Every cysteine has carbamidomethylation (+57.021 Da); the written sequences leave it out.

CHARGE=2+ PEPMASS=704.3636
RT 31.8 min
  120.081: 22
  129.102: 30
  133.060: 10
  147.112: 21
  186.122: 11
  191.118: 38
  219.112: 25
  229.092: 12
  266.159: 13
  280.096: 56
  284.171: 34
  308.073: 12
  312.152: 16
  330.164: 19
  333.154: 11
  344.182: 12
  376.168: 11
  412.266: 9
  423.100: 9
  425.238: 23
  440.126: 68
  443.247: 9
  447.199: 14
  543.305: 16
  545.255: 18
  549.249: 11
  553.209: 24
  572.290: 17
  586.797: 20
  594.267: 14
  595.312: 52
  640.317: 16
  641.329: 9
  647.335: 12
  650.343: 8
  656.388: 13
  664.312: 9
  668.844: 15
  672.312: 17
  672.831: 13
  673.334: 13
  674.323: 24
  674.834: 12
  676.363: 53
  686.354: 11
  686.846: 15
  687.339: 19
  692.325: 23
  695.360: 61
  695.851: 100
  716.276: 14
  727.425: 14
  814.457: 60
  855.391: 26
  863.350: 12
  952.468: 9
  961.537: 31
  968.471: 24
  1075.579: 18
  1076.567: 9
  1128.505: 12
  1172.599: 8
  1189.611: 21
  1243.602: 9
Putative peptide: AFNNFSALMKHK
Estimated confidence: almost certain
Modified residues: none | Formula: C64H98N18O16S | Calculated monoisotopic mass: 1406.7129 Da | Explained intensity: 46% | Cleavages seen: 11 of 11 | Observed mass: 1406.713 Da
Assignments: imm. F 120.081 | y1-H2O 129.102 | y1 147.112 | a2 191.118 | b2 219.112 | internal NN 229.092 | y2-H2O 266.159 | y2 284.171 | b3 333.154 | y3 412.266 | b4 447.199 | y4 543.305 | y10-NH3++ 586.797 | b5 594.267 | y10++ 595.312 | y5 656.388 | y11++ 668.844 | precursor-H2O++ 695.360 | precursor-NH3++ 695.851 | y6 727.425 | y7 814.457 | y10 1189.611 | b11-H2O 1243.602

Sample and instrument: Recorded for this sample: run type: standard. Fragmentation | HCD. Material: synthetic peptides.